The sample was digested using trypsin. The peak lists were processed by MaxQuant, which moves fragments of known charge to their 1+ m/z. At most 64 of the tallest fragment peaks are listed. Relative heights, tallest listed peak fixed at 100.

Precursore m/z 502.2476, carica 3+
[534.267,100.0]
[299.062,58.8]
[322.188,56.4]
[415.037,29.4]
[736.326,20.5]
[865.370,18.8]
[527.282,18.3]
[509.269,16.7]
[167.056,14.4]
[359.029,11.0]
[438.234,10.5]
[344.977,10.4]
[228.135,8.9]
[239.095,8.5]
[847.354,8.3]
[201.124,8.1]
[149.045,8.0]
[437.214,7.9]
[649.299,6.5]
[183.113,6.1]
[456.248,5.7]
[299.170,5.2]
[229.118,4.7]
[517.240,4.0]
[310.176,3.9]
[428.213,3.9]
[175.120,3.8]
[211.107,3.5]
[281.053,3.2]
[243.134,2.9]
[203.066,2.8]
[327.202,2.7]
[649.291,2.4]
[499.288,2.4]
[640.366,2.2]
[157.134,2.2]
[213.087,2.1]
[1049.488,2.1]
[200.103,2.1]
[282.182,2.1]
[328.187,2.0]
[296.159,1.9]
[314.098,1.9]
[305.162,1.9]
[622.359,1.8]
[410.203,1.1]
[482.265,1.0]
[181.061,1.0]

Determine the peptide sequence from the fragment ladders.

Precursor record: m/z 502.2476 | charge 3+ | neutral mass 1503.721 Da.

y series, C-terminal end first, starting from the mass of water plus a proton (19.018):
y1 175.120: +156.102 = R
y2 322.188: +147.068 = F
y3 437.214: +115.026 = D
y4 534.267: +97.053 = P
y5 649.291: +115.024 = D
y6 736.326: +87.035 = S
y7 865.370: +129.044 = E
y9 1049.488: +184.118 = perhaps A + L/I (order unknown)
Remainder from the last y ion to MH+: 455.24 = a gap that this step does not resolve

b series, reading in from the N-terminus, initial value a proton (1.007):
b2 229.118: +228.111 = perhaps D + L/I, or E + V, or M + P (order unknown)
b3 328.187: +99.069 = V
b4 456.248: +128.061 = Q
b5 527.282: +71.034 = A
b6 640.366: +113.084 = L/I

Putting the steps together: [228.111 Da]VQALESDPDFR. This is not a full sequence. Each L may be isoleucine.

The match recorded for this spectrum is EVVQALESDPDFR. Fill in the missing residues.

- EV: calculated 228.111, observed 228.111
Peptide mass: 1503.721 Da (calculated).

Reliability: secure
Labelled peaks:
m/z 534.267: y(4)
m/z 322.188: y(2)
m/z 736.326: y(6)
m/z 865.370: y(7)
m/z 527.282: b(5)
m/z 509.269: b(5)-H2O
m/z 438.234: b(4)-H2O
m/z 228.135: internal VQ
m/z 847.354: y(7)-H2O
m/z 201.124: a(2)
m/z 437.214: y(3)
m/z 456.248: b(4)
m/z 299.170: internal VQA
m/z 229.118: b(2)
m/z 517.240: y(4)-NH3
m/z 310.176: b(3)-H2O
m/z 175.120: y(1)
m/z 211.107: b(2)-H2O
m/z 243.134: internal LE
m/z 203.066: internal SD
m/z 327.202: internal VVQ
m/z 649.291: y(5)
m/z 499.288: a(5)
m/z 640.366: b(6)
m/z 213.087: internal DP
m/z 1049.488: y(9)
m/z 200.103: internal QA
m/z 328.187: b(3)
m/z 305.162: y(2)-NH3
m/z 622.359: b(6)-H2O